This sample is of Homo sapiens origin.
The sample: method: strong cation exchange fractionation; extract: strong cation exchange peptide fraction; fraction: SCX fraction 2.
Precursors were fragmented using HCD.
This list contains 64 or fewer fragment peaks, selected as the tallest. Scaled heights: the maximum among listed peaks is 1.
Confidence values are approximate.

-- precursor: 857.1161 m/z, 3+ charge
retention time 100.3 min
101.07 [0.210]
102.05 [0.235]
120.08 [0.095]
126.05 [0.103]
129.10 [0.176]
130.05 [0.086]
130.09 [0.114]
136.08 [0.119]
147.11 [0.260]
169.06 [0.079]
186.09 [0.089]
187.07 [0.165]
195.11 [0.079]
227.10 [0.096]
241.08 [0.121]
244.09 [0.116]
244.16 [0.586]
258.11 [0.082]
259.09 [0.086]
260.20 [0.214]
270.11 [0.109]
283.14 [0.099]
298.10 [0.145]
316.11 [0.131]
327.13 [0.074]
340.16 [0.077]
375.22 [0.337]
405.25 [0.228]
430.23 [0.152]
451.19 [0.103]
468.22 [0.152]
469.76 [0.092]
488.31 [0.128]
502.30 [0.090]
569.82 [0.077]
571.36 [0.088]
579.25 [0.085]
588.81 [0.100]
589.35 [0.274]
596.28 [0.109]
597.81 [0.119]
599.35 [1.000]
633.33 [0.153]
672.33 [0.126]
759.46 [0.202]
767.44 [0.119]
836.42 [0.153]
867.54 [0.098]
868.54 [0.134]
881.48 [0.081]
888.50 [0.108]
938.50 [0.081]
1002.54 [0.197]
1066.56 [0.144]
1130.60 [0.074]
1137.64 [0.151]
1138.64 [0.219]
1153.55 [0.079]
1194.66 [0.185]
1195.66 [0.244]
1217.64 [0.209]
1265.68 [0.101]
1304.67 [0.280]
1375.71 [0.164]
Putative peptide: PPPPPIPANGQQASSQNEGLTIDLK
Confidence: 0.99
PTMs: none
Calculated monoisotopic mass: 2568.3184 Da
Error: +3.1 ppm
Share of listed intensity explained: 59%
Bond coverage: 18 of 24
Protein match: Non-POU domain-containing octamer-binding protein (NONO, Q15233)
Measured neutral mass: 2568.326 Da
Residues whose order the peaks leave open: P3-I6, P7-A8, G19-L20
Fragment ions: b(6) at 599.35 | y(3) at 375.22 | y(12) at 1304.67 | y(5) at 589.35 | y(1) at 147.11 | Imm-E at 102.05 | internal-PPPI at 405.25 | y(2) at 260.20 | Imm-Q at 101.07 | y(11) at 1217.64 | y(7) at 759.46 | y(9) at 1002.54 | y(1)-H2O at 129.10 | internal-EG at 187.07 | y(13) at 1375.71 | internal-PANGQ at 468.22 | b(11) at 1066.56 | y(4) at 488.31 | b(8) at 767.44 | internal-NE at 244.09 | y(1)-NH3 at 130.09 | internal-PANGQQ at 596.28 | y(8) at 888.50 | internal-PAN at 283.14 | internal-PPPPI at 502.30 | internal-AN at 186.09 | a(6) at 571.36 | b(9) at 881.48 | b(10) at 938.50 | b(2) at 195.11 | internal-EG-H2O at 169.06 | internal-PANG at 340.16 | y(10) at 1130.60